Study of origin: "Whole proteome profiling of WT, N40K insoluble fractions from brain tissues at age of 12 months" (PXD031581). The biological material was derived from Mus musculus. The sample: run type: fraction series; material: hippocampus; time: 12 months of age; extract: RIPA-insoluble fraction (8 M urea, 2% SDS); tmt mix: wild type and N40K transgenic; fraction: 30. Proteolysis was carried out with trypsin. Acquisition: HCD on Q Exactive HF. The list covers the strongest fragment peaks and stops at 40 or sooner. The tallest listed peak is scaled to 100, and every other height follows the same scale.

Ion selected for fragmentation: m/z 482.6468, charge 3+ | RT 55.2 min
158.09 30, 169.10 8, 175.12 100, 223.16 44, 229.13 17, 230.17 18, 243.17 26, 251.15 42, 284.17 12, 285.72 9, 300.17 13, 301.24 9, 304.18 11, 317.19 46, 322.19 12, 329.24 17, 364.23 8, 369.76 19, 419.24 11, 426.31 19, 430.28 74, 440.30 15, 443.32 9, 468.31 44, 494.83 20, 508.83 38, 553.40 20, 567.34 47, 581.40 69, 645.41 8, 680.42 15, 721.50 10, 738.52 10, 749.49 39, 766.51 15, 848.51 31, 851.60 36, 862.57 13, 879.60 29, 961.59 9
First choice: (tmt)-VRLPALHIAAR
How sure: high, 99%
Lower-ranked matches: none in contention
Mods: a TMT 6/10/11-plex tag on the N-terminus | Monoisotopic mass: 1444.9193 Da | Precursor mass error: -0.5 ppm | Observed mass: 1444.919 Da | Residues the ladder does not order: P4-A5
Fragment annotation: [(175.12, "y1 +R"), (317.19, "y3 +AA"), (430.28, "y4 +I"), (567.34, "y5 +H"), (284.17, "y5²⁺"), (680.42, "y6 +L"), (848.51, "y8 +PA"), (961.59, "y9 +L"), (329.24, "b1 +(tmt)-V"), (243.17, "b2²⁺ +R"), (766.51, "b5 +LPA"), (879.60, "b6 +L"), (440.30, "b6²⁺"), (508.83, "b7²⁺ +H"), (158.09, "y1-NH3"), (229.13, "y2-NH3"), (300.17, "y3-NH3"), (468.31, "b2-NH3"), (581.40, "b3-NH3"), (749.49, "b5-NH3"), (862.57, "b6-NH3"), (301.24, "a1"), (738.52, "a5"), (851.60, "a6"), (169.10, "int(PA)"), (223.16, "int(LH-CO)"), (251.15, "int(LH)"), (322.19, "int(ALH)"), (364.23, "int(LHI)"), (419.24, "int(PALH)"), (230.17, "whole tag")]